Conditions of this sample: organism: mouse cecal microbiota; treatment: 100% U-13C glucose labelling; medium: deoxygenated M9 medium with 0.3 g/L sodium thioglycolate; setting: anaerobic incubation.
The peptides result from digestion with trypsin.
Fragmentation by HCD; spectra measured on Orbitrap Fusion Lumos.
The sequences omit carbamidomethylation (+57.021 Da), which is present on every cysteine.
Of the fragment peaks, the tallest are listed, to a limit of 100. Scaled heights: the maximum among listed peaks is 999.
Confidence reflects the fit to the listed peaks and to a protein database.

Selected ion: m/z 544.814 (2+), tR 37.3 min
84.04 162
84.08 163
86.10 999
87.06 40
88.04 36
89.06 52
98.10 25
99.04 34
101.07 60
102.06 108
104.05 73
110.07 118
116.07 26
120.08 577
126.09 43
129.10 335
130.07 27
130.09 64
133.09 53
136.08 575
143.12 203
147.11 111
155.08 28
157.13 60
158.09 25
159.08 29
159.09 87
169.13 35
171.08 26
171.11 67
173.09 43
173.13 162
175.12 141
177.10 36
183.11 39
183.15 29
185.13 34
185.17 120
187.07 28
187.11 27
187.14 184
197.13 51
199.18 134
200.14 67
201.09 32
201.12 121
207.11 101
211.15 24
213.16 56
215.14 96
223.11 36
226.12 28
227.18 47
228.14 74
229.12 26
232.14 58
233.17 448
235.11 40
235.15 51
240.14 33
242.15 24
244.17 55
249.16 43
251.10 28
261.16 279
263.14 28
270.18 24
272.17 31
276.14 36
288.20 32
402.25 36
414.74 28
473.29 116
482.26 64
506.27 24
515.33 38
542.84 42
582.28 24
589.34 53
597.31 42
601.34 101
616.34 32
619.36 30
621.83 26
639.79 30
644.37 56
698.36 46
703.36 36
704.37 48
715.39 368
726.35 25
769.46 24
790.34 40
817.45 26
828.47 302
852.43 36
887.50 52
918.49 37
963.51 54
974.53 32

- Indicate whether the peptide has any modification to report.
  Modifications to report: none.

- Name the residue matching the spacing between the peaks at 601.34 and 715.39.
  Between the peaks lies a gap of 114.05, matching asparagine (N), for which the residue mass is 114.04.

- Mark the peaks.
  {"84.04": "Q-NH3 immonium", "86.10": "L/I immonium", "87.06": "N immonium", "101.07": "Q immonium", "120.08": "F immonium", "158.09": "y1-NH3", "175.12": "y1", "233.17": "a2", "261.16": "b2", "288.20": "y2", "402.25": "y3", "414.74": "y7 2+", "473.29": "y4", "601.34": "y5", "616.34": "b5", "698.36": "y6-NH3", "715.39": "y6", "828.47": "y7"}

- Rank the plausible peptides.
  FLINQANIR
Estimated probability: 90%
Other possibilities: FLINQANLR 10%
Leucine and isoleucine cannot be told apart here.

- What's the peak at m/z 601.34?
  The peak at m/z 601.34 comes from y5, that is, the last 5 residues (QANIR), charge 1+.